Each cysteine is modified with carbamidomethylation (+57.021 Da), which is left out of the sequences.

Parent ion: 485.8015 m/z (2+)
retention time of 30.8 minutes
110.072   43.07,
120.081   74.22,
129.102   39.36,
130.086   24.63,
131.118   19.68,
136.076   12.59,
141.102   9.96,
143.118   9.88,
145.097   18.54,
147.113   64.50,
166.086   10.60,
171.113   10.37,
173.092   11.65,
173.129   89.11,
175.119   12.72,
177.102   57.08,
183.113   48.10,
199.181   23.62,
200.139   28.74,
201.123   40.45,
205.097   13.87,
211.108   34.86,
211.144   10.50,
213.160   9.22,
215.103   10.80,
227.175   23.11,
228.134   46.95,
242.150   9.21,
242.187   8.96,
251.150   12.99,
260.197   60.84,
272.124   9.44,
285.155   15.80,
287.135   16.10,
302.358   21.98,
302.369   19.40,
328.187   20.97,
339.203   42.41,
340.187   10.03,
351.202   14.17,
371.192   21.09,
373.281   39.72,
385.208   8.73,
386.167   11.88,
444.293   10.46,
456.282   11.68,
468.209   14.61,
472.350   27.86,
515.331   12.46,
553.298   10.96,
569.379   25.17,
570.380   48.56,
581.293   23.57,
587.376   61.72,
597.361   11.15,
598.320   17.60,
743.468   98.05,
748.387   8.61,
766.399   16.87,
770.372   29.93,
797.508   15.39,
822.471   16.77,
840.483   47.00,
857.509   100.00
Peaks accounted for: 129.102 -> y1-H2O, 130.086 -> y1-NH3, 147.113 -> y1, 200.139 -> a2, 211.108 -> b2-NH3, 228.134 -> b2, 242.187 -> y2-H2O, 260.197 -> y2, 272.124 -> GVD internal, 285.155 -> b3, 328.187 -> DVL internal, 371.192 -> GVDV internal, 373.281 -> y3, 386.167 -> NGVD internal, 472.350 -> y4, 581.293 -> b6-NH3, 587.376 -> y5, 598.320 -> b6, 743.468 -> y7, 840.483 -> y8-NH3, 857.509 -> y8
Interpretation: INGVDVLIK
ID confidence: 0.80
Other possibilities: LNGVDVLIK, 0.20
The I/L forms fit the peaks equally well.
Neutral mass: 969.588 Da

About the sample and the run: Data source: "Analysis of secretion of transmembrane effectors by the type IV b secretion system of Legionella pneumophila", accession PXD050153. This sample is of Legionella pneumophila origin. Peptides were generated by digestion with trypsin. Which instrument and fragmentation? Q Exactive and HCD.